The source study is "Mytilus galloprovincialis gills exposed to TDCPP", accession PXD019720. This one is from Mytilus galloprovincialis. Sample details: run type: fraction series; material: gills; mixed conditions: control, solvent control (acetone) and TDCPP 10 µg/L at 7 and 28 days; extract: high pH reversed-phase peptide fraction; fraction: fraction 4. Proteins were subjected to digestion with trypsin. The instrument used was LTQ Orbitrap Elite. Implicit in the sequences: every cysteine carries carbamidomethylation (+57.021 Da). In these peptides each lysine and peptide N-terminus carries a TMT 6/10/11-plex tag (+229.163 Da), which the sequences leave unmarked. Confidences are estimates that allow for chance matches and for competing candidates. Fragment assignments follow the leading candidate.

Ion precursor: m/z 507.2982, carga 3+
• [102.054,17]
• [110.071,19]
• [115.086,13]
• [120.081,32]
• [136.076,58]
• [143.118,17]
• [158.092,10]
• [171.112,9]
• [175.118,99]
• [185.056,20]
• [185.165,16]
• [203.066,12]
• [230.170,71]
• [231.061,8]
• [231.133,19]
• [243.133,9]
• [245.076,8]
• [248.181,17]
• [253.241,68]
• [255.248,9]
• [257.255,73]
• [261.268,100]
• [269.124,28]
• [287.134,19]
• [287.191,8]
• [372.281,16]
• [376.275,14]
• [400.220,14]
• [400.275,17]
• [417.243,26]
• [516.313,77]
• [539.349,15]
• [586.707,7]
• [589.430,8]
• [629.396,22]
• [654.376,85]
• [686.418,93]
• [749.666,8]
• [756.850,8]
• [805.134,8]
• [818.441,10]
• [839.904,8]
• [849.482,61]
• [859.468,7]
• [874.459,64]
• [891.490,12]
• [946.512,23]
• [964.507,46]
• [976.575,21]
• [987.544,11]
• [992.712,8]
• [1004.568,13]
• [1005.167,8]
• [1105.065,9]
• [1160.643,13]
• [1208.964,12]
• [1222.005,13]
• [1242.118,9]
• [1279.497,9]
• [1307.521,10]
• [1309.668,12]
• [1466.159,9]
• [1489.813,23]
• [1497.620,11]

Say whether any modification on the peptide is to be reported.
The answer is no.

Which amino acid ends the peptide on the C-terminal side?
The residue is arginine (R).

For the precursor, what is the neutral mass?
The expression (m/z − 1.00728) × 3 evaluates to 1518.873 Da.

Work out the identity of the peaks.
175.118  y1
417.243  y3
516.313  y4
629.396  y5
686.418  y6
849.482  y7
964.507  y8
287.191  b1
400.275  b2
891.490  b6
1004.568  b7
158.092  y1-17
287.134  y2-17
400.220  y3-17
539.349  b3-17
654.376  b4-17
874.459  b6-17
987.544  b7-17
372.281  a2
976.575  a7
143.118  internal GI-28
171.112  internal GI
243.133  internal LE
102.054  imm(E)
136.076  imm(Y)
230.170  cleaved tag

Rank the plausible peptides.
GIRDYGIVLER [99%]

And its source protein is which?
EF-hand domain-containing protein (MGAL_10B008803, A0A8B6BK90), residues 67 to 77; the same sequence is also encoded elsewhere (other genes: 1).

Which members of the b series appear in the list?
b1, b2, b6 and b7.

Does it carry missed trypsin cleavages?
1, after R3.

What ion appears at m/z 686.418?
mz=686.418; ion=y6; description=the last 6 residues (GIVLER), charge 1+